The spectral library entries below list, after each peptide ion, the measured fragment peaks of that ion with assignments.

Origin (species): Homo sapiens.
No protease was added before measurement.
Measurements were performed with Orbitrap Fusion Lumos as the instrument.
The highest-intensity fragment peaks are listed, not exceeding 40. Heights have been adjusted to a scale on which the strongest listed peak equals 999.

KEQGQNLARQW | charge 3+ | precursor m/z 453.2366
129.102 97
159.091 61 immonium W
188.070 87
205.097 33 y1
211.119 31
240.134 45 b2-H2O
258.144 34 b2
351.165 52
374.214 46
386.203 58 b3
443.223 43 b4
460.251 132
472.229 115 y3-NH3
489.256 229 y3
543.266 72 y4-NH3
554.255 58 b5-NH3
560.293 999 y4
571.282 146 b5
631.342 42
640.304 38
651.274 72
668.299 192 b6-NH3
673.377 170 y5
683.361 36
685.325 404 b6
719.333 40
736.360 57
753.369 76
770.394 62 y6-NH3
787.420 157 y6
798.403 50 b7
806.451 44
888.486 54
905.513 145
905.591 39
1008.521 52 b9-NH3
1023.555 35
1025.547 78 b9
1136.578 70 b10-NH3
1153.605 52 b10
Confidence: 99%

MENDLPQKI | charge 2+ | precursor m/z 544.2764
129.102 225
188.074 127
226.118 188 int PQ
230.077 34 int ND
233.095 451 a2
240.134 33
260.196 290 y2
261.090 421 b2
337.186 84
341.109 38 int END-H2O
343.161 79 int NDL
354.213 346 int PQK
359.119 48 int END
371.228 37 y3-NH3
375.133 62 b3
388.255 37 y3
450.271 58
467.297 54 y4-H2O
472.203 43 int ENDL
485.308 984 y4
490.160 288 b4
558.222 72
575.249 143 a5
586.217 49 b5-NH3
598.392 263 y5
603.244 181 b5
698.421 37
713.419 145 y6
810.436 105 y7-NH3
827.462 999 y7
828.357 61 b7
834.410 53
903.444 48
938.496 67 y8-H2O
939.487 93
956.506 574 y8
967.475 67
1039.540 43
1070.519 52
1299.714 80
Confidence: 99%

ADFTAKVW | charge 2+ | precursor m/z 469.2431
120.081 999 immonium F
129.102 302
141.066 329
149.047 74
159.076 289 a2
159.091 51 immonium W
161.002 56
176.107 50
188.070 264
200.139 196 int AK
205.097 200 y1
221.128 129 int FT-CO
235.107 115
249.123 104 int FT
281.197 60
299.207 86 int AKV
301.186 129 int TAK
304.165 150 y2
312.960 65
373.134 293
382.244 86
400.254 471 int TAKV
409.292 100
417.175 97 b4-H2O
424.719 108 y7-H2O++
430.244 48
432.259 184 y3
435.186 63 b4
448.255 105 int FTAK
488.213 56 b5-H2O
503.297 582 y4
529.312 120
547.322 440
604.344 586 y5
662.348 75
715.379 85 b7-H2O
733.393 304 b7
751.414 467 y6
825.445 49
866.442 93 y7
Confidence: 99%

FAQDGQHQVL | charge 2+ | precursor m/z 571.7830
101.071 207 immonium Q
120.081 999 immonium F
132.102 100 y1
136.076 190
191.118 754 a2
219.113 577 b2
231.170 93 y2
266.124 84 int QH
279.097 155
338.642 75
347.172 95 b3
354.128 147
388.176 92
401.184 97
409.290 274
418.704 50
451.204 47 int GQHQ
496.286 172 y4
549.206 118
550.273 137
566.230 363
665.294 245
677.264 358
681.368 127 y6
694.288 261
765.332 91
776.330 338
784.331 94 b7
793.356 108
796.395 438 y7
864.392 65
890.404 64
906.442 307 y8-H2O
907.428 639 y8-NH3
912.394 463 b8
924.453 364 y8
958.492 51
983.467 223 a9
995.487 427 y9
1011.464 73 b9
Confidence: 99%

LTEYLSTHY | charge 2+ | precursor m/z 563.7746
120.081 80
129.102 141
136.076 145 immonium Y
142.122 76
166.086 85
173.092 146
182.081 142 y1
187.144 342 a2
197.128 178 b2-H2O
201.087 188
215.139 223 b2
229.154 78
231.097 132 int TE
233.095 119
261.090 129
319.139 262 y2
326.171 149 b3-H2O
420.187 97 y3
507.217 347 y4
620.303 349 y5
679.341 168
704.400 97
783.364 531 y6
794.367 280
866.422 243
894.402 185 y7-H2O
900.440 89
912.407 999 y7
918.344 82
923.448 117
925.407 555
959.481 74
995.454 141
1013.450 428 y8
1023.440 72
1037.374 278
1044.592 136
1081.409 611
1108.524 172
1126.587 528
Confidence: 99%